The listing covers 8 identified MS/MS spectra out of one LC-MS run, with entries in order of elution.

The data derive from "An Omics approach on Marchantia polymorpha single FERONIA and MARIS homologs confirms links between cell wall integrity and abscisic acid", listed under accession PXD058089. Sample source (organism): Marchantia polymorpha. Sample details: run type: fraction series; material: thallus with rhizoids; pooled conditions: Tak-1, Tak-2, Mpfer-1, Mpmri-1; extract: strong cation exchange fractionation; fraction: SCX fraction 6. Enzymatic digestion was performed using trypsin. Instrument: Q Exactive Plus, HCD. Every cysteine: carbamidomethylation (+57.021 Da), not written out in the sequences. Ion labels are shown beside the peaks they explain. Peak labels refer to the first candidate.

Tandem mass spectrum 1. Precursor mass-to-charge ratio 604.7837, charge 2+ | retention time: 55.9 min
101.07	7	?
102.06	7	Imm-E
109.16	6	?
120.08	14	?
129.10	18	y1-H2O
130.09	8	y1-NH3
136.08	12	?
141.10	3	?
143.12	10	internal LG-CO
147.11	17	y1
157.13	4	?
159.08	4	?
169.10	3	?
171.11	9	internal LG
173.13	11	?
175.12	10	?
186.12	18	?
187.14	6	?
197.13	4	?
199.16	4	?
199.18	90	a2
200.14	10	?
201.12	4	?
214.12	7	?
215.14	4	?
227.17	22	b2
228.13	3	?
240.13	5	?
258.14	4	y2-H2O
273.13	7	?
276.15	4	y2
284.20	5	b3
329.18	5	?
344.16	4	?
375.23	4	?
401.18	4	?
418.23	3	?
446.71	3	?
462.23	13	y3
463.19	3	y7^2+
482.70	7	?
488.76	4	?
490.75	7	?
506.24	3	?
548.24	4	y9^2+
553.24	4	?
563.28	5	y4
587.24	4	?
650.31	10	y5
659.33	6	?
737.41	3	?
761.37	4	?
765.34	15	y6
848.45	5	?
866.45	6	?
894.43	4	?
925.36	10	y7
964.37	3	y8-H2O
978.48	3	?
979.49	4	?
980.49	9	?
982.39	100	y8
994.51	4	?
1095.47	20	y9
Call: LLGCDSTWEK (99%)
Calculated mass: 1207.5543 Da | Bond coverage: 9 of 9

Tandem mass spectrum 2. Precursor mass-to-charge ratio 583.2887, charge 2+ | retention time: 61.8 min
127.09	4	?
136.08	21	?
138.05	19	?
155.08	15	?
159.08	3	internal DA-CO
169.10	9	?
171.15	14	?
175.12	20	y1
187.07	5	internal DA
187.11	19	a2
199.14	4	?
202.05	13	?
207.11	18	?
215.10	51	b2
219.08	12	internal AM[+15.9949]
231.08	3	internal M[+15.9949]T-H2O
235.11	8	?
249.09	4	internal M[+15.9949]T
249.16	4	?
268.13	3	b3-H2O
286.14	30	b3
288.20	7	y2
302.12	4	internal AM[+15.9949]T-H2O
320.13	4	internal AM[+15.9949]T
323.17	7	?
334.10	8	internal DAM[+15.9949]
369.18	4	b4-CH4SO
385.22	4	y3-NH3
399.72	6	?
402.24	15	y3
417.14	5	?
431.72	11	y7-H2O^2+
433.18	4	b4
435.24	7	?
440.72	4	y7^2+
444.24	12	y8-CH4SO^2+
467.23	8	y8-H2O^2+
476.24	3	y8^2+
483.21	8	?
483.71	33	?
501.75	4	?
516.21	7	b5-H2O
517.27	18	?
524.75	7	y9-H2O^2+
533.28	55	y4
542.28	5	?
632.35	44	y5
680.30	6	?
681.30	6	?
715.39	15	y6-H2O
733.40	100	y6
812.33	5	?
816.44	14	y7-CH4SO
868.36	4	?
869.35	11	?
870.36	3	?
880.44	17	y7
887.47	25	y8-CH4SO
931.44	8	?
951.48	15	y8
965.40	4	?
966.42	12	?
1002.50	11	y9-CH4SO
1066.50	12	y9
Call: VDAM[+15.9949]TVMNIR (99%)
Calculated mass: 1164.5631 Da | Bond coverage: 9 of 9

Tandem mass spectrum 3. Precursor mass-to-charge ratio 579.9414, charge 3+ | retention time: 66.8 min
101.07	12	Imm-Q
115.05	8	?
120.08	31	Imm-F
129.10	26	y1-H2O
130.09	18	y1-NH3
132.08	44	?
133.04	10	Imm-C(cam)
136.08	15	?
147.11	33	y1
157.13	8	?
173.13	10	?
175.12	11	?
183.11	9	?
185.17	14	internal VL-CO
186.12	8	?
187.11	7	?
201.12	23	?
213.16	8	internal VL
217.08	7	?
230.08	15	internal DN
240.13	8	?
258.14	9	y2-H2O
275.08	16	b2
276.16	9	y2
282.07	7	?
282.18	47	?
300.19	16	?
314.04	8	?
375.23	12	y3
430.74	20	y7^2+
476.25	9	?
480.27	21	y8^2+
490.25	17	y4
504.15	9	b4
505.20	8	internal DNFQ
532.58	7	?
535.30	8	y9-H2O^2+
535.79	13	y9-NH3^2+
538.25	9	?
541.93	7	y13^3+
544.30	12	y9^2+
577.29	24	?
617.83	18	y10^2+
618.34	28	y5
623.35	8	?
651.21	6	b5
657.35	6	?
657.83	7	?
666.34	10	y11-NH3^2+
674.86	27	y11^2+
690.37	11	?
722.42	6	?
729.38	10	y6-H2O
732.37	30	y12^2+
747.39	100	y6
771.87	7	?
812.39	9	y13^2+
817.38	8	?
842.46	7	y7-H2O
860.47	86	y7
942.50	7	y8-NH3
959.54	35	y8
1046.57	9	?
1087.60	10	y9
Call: NCDNFQVLEKDVEK (99%)
Calculated mass: 1736.8039 Da | Bond coverage: 13 of 13
Apparently also in the isolation window: LSVIGLTGTNGK, charge 2, m/z 580.34; its peaks: 201.12 [b2]; 300.19 [b3]; 476.25 [y5]; 577.29 [y6]; 690.37 [y7]

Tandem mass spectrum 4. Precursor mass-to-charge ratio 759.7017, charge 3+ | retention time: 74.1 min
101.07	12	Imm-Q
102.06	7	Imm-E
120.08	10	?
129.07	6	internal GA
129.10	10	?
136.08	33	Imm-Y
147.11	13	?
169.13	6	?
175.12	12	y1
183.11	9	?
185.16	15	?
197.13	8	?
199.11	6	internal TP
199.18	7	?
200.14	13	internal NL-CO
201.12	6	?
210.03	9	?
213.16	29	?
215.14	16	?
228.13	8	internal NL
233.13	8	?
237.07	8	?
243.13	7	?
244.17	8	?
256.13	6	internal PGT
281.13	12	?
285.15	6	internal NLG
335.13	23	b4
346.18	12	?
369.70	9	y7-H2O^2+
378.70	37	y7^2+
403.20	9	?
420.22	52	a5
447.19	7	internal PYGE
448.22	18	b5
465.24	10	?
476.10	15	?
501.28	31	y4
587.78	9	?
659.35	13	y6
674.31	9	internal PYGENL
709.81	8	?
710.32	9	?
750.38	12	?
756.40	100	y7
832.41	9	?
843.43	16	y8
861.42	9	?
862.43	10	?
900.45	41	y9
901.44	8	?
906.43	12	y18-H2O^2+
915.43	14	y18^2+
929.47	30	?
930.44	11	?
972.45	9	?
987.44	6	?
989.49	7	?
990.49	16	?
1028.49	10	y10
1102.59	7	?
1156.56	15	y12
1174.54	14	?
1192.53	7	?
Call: GGYGLPYGENLGAQGSPGTPQTR (90%)
Calculated mass: 2276.0822 Da | Bond coverage: 10 of 22

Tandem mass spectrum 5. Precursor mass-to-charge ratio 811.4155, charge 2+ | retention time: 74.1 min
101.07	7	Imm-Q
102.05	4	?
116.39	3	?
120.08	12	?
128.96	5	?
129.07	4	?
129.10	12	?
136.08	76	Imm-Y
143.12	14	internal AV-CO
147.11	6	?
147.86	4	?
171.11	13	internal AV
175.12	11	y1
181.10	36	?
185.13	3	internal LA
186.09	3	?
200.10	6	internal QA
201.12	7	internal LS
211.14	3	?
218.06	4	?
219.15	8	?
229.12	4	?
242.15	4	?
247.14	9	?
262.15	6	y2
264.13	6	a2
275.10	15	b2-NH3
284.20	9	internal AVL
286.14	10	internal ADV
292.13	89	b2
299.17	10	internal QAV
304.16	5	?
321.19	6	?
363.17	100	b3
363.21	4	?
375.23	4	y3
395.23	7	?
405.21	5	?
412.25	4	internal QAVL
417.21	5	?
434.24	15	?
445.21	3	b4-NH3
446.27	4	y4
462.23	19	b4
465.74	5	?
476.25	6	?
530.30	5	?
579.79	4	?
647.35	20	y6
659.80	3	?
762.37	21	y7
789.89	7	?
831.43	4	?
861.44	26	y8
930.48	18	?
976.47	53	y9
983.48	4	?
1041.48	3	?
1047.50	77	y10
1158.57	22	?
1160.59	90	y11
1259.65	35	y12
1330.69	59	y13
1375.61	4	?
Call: YQAVLADVDNSALSR (99%)
Calculated mass: 1620.8107 Da | Bond coverage: 12 of 14

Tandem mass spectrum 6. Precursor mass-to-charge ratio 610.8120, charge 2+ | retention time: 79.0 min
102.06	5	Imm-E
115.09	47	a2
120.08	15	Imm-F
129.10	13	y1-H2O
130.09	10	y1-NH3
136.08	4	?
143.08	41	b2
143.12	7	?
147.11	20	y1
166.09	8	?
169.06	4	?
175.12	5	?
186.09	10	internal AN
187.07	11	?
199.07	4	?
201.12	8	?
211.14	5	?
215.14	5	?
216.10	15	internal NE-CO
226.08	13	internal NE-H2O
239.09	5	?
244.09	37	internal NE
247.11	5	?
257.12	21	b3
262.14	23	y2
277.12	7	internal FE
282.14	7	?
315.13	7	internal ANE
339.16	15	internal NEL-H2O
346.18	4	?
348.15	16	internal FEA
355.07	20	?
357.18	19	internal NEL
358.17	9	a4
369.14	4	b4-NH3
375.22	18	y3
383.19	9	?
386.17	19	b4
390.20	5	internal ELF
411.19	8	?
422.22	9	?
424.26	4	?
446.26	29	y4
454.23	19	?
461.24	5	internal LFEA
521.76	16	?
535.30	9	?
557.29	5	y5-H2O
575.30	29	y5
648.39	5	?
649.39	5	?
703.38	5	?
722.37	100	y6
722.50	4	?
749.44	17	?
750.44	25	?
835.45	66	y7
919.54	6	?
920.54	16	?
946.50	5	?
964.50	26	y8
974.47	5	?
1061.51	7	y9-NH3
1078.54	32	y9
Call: AANELFEALDK (99%)
Calculated mass: 1219.6085 Da | Bond coverage: 9 of 10

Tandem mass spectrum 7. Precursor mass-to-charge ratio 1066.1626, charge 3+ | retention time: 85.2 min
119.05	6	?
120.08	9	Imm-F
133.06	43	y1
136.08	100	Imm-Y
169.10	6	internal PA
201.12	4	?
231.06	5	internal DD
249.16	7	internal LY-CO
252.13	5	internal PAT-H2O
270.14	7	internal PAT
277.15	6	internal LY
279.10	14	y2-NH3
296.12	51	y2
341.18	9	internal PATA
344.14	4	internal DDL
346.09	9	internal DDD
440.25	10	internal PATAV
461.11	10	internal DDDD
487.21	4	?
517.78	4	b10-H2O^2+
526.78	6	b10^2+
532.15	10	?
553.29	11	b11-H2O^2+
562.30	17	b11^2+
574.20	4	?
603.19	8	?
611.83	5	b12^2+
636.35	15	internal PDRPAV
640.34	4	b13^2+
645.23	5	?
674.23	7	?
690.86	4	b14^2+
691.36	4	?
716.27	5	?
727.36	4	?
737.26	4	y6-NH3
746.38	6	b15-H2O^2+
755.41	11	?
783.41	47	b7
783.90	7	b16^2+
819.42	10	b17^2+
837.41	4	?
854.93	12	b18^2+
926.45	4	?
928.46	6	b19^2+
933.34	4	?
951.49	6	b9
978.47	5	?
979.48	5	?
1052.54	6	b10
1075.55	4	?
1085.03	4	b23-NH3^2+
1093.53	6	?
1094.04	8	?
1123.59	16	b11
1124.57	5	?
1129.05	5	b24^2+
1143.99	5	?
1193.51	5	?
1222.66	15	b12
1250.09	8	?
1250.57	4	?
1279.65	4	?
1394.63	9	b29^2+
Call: FPDRPAVPATAVGTEGAAFTSAAAADDDDLYN (90%)
Calculated mass: 3195.4633 Da | Bond coverage: 15 of 31

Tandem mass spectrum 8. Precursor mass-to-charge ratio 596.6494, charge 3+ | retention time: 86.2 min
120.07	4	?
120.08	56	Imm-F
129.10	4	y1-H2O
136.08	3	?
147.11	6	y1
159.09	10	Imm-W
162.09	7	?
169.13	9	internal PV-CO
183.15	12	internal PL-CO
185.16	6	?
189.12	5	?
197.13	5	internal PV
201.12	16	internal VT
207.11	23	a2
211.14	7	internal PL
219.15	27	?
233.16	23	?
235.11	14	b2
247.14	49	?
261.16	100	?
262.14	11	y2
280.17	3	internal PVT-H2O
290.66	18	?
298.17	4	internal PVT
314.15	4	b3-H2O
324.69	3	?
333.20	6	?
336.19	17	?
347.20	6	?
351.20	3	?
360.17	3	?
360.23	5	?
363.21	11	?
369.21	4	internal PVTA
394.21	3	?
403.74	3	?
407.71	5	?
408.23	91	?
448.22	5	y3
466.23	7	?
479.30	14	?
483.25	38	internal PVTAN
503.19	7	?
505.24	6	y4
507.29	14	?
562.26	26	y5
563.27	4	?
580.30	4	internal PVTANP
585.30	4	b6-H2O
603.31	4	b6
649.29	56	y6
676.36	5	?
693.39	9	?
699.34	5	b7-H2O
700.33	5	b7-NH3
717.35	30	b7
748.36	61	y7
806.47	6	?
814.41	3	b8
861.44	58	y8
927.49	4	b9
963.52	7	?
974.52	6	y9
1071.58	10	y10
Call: FSPVTANPLIVSGGWDK (99%)
Calculated mass: 1786.9254 Da | Bond coverage: 12 of 16